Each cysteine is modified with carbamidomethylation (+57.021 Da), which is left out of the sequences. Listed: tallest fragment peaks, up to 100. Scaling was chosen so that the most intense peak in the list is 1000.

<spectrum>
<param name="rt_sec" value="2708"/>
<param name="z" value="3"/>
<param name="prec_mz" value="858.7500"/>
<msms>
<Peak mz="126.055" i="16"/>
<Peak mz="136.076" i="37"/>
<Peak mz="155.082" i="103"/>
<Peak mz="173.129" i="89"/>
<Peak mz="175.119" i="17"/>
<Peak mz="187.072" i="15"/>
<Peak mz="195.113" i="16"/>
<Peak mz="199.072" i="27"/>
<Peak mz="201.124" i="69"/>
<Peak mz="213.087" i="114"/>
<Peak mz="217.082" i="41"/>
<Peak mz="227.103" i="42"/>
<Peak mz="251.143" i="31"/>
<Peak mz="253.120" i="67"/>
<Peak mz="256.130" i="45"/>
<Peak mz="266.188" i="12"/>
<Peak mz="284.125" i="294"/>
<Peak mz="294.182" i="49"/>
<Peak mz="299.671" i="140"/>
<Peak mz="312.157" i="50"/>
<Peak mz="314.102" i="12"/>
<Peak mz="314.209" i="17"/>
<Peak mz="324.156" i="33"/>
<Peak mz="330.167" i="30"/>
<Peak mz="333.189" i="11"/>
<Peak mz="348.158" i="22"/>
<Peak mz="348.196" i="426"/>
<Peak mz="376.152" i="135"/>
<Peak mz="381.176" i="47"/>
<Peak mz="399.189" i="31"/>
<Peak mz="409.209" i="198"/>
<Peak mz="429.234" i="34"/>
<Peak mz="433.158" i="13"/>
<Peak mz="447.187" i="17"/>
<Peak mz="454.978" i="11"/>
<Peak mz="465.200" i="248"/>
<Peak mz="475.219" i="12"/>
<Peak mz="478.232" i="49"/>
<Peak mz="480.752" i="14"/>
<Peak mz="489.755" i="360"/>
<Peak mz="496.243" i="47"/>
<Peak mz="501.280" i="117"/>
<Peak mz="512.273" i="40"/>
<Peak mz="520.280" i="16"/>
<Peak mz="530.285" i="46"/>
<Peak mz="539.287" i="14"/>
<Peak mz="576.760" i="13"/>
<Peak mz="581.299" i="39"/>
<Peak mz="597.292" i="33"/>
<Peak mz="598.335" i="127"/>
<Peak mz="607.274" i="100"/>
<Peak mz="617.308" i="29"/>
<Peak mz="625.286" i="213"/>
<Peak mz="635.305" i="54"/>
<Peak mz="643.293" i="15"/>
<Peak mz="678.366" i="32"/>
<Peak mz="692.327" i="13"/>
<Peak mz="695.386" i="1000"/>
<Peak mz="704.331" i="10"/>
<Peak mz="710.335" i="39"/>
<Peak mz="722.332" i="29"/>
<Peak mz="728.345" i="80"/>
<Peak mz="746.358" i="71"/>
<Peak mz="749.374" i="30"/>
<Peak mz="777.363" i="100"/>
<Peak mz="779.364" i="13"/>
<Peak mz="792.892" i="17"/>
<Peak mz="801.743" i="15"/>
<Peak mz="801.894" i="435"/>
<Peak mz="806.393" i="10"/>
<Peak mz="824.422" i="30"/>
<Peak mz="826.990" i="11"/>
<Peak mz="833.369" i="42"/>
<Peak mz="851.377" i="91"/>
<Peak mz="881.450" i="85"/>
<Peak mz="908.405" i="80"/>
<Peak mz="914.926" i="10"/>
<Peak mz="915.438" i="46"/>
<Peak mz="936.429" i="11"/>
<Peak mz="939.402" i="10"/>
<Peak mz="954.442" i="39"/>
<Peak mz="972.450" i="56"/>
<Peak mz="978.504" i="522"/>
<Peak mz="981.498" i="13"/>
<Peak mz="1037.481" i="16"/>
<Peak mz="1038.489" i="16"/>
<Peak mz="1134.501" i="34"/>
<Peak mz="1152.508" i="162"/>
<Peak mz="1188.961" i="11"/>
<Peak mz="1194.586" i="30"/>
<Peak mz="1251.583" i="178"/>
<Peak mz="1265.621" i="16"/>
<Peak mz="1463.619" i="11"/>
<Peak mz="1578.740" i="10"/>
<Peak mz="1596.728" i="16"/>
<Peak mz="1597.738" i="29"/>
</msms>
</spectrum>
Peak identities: internal-PG at 155.082, a2 at 173.129, y1 at 175.119, internal-GE at 187.072, internal-PP at 195.113, internal-DT-H2O at 199.072, b2 at 201.124, internal-DT at 217.082, internal-EP at 227.103, y5 2+ at 251.143, internal-PAS at 256.130, internal-EPG at 284.125, internal-PPV at 294.182, y6 2+ at 299.671, internal-PVD at 312.157, b3 at 314.209, internal-PEP at 324.156, internal-LDT at 330.167, y3 at 333.189, y7 2+ at 348.196, internal-PGEP at 381.176, internal-PVDS at 399.189, internal-PPVD at 409.209, b4 at 429.234, internal-DTSE at 433.158, internal-PGEPP at 478.232, y10-H2O 2+ at 480.752, y10 2+ at 489.755, internal-PPVDS at 496.243, y5 at 501.280, b5-H2O at 512.273, internal-PEPPV at 520.280, b5 at 530.285, y6-NH3 at 581.299, y6 at 598.335, b6 at 617.308, internal-PPVDSE at 625.286, internal-PEPPVD at 635.305, y7-NH3 at 678.366, y7 at 695.386, b7-H2O at 728.345, b7 at 746.358, y16-H2O 2+ at 792.892, y16 2+ at 801.894, y8 at 824.422, y9 at 881.450, b9-H2O at 954.442, b9 at 972.450, y10 at 978.504, y12 at 1194.586, b12 at 1265.621, b15-H2O at 1578.740, b15 at 1596.728, b15 M+1 at 1597.738
Proposed peptides:
1. SLLDTSEPEPPVDSEPGEPPPASAR [99%]
Mods: none
Formula: C110H172N28O43
Precursor error: +5.8 ppm
Species: Homo sapiens
Observed mass: 2573.228 Da
Stretches of unproven order: S1-L2, P8-E9, P10-V12, S14-E15, P21-A22, S23-A24

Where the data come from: In terms of species, the sample is from Homo sapiens. The method of fragmentation was HCD.